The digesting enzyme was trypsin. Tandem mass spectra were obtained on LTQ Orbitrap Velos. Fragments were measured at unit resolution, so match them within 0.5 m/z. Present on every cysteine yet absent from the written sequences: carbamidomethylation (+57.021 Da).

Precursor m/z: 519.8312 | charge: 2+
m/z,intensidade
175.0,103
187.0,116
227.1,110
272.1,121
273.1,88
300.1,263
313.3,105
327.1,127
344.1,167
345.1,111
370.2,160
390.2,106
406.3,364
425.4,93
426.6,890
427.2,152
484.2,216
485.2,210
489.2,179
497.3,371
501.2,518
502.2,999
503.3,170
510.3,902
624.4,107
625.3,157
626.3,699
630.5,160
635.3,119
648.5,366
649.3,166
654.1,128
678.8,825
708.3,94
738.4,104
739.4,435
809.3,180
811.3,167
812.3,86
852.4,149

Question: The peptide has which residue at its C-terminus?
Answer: Arginine (R).

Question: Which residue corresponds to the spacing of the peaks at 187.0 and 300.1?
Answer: A residue mass of 113.1, that of leucine or isoleucine (L/I), matches the observed gap of 113.1.

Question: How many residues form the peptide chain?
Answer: Residue count: 9.

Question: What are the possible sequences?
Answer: {"GELLEAIK[Label:2H(4)]R[Label:13C(6)]": "99%"}

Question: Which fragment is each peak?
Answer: b2 187.0, a3 272.1, b3 300.1, y2 313.3, y6(2+) 370.2, y4 497.3, y5 626.3, b7-18 708.3, y6 739.4, y7 852.4

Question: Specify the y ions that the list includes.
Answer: y2, y4, y5, y6 and y7.

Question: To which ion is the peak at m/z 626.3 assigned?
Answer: The signal at m/z 626.3 corresponds to y5, namely the last 5 residues (EAIKR), charge 1+.